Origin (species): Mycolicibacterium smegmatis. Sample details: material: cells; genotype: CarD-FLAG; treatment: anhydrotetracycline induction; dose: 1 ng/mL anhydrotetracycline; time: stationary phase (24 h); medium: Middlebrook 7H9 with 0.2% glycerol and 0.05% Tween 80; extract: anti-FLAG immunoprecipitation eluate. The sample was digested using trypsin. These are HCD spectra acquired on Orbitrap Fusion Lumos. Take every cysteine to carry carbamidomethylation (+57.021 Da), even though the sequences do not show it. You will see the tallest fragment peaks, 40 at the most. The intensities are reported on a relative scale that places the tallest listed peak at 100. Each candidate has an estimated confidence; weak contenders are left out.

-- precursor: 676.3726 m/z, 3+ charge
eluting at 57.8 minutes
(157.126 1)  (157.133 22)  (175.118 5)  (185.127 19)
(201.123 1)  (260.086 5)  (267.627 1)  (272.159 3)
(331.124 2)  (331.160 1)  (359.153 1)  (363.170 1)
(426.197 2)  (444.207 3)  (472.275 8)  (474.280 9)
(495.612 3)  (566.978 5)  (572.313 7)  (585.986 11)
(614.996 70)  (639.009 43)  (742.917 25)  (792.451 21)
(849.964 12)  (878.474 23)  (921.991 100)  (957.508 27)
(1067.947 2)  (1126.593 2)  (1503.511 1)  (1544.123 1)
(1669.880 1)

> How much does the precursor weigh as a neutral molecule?
With 1.00728 as the proton mass, (m/z − 1.00728) × 3 = 2026.096 Da.

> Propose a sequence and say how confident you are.
LASGDVNKVAEVVRDLWR
Conf.: 99%

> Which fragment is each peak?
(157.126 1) [none]  (157.133 22) [a2]  (175.118 5) [y1]  (185.127 19) [b2]
(201.123 1) [none]  (260.086 5) [internal-SGD]  (267.627 1) [none]  (272.159 3) [b3]
(331.124 2) [internal-ASGD]  (331.160 1) [none]  (359.153 1) [internal-SGDV]  (363.170 1) [none]
(426.197 2) [b5-H2O]  (444.207 3) [b5]  (472.275 8) [y7²⁺]  (474.280 9) [y3]
(495.612 3) [none]  (566.978 5) [none]  (572.313 7) [y9²⁺]  (585.986 11) [y15³⁺]
(614.996 70) [y16³⁺]  (639.009 43) [none]  (742.917 25) [y12²⁺]  (792.451 21) [y13²⁺]
(849.964 12) [y14²⁺]  (878.474 23) [y15²⁺]  (921.991 100) [y16²⁺]  (957.508 27) [y17²⁺]
(1067.947 2) [none]  (1126.593 2) [y9-NH3]  (1503.511 1) [none]  (1544.123 1) [none]
(1669.880 1) [none]